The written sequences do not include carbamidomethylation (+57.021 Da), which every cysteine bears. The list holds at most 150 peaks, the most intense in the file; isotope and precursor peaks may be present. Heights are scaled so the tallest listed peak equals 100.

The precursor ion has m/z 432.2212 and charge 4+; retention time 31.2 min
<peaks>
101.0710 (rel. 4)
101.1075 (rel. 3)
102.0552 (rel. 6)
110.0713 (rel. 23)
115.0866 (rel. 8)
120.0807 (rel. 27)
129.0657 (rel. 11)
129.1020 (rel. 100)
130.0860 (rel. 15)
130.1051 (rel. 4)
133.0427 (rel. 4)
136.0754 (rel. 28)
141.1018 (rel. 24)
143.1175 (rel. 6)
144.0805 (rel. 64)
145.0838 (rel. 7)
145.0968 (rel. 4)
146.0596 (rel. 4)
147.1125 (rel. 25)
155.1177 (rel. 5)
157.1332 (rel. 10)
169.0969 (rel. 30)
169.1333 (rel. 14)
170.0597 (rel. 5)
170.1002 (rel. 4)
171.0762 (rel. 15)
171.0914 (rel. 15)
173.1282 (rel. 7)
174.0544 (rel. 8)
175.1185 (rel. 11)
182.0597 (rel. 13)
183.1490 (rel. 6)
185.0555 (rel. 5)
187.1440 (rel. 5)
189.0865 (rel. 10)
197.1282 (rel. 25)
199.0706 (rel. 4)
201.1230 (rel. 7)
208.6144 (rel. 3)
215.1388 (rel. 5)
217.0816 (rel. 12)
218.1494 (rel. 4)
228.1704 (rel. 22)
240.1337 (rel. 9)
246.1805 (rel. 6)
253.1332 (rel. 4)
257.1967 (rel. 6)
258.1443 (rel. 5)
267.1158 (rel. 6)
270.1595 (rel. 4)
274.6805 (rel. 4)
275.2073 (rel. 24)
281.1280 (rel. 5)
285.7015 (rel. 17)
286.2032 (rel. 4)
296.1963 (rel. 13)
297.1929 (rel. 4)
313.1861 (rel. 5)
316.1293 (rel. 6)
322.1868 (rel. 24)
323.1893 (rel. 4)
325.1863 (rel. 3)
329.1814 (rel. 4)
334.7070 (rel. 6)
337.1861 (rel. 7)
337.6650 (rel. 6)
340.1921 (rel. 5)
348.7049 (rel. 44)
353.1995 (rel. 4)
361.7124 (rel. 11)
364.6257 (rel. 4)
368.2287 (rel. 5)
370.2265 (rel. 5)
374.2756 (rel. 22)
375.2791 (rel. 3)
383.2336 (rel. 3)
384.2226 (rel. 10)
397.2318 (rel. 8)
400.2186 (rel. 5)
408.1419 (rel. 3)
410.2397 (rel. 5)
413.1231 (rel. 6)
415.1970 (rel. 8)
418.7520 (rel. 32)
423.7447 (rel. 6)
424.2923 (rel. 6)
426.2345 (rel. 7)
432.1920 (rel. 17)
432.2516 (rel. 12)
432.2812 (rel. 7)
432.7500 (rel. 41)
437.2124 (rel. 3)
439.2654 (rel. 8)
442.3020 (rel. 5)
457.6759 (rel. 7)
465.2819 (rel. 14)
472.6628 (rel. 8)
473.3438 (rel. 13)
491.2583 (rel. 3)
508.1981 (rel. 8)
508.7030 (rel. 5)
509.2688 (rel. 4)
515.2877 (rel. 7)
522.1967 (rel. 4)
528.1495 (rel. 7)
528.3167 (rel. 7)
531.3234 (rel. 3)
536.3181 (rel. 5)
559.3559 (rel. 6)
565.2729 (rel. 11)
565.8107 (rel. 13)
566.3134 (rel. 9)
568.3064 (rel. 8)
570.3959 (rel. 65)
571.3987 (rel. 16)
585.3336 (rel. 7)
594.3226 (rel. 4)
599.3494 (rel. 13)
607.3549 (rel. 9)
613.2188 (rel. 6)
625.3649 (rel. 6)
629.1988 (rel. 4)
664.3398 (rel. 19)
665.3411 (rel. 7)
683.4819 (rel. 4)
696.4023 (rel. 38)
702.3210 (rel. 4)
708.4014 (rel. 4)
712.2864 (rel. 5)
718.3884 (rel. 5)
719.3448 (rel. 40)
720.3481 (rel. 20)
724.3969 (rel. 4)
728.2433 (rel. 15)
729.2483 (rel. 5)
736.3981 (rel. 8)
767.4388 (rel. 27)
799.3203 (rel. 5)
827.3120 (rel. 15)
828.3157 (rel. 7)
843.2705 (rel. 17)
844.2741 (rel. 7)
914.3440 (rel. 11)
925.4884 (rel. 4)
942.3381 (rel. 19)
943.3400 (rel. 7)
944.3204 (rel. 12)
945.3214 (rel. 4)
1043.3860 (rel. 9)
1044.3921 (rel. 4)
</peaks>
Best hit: TDDCHPW(diox)VLPVVKK
Confidence: fairly confident, 85%
Alternative assignments: -
Formula: C77H120N20O23S; Calculated mass: 1724.8556 Da; Precursor error: +0.1 ppm; Share of listed intensity explained: 25%; Cleavages seen: 9 of 13; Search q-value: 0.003; Protein: Aspartate aminotransferase, cytoplasmic (GOT1, P17174); Precursor neutral mass: 1724.856 Da; Residues the ladder does not order: T1-D2, D3-H5, P6-W7
Peak labels: 129.1020: y1-H2O | 570.3959: y5 | 147.1125: y1 | 275.2073: y2 | 110.0713: immonium H | 374.2756: y3 | 285.7015: y5++ | 571.3987: y5 13C | 130.0860: y1-NH3 | 473.3438: y4 | 944.3204: b7 | 217.0816: b2 | 189.0865: a2 | 1043.3860: b8 | 472.6628: b7++ | 257.1967: y2-H2O | 683.4819: y6 | 1044.3921: b8 13C | 629.1988: b5 | 130.1051: y1-H2O 13C | 522.1967: b8++ | 945.3214: b7 13C | 133.0427: immonium C(cam) | 286.2032: y5++ 13C | 199.0706: b2-H2O | 375.2791: y3 13C | 101.1075: immonium K

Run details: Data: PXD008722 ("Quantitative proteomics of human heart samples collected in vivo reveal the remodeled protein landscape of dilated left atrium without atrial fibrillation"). The material is from Homo sapiens. Sample details: material: right atrium biopsy; clinical group: mitral valve regurgitation; fraction: 3. The sample was digested using trypsin. Setup: Q Exactive, HCD.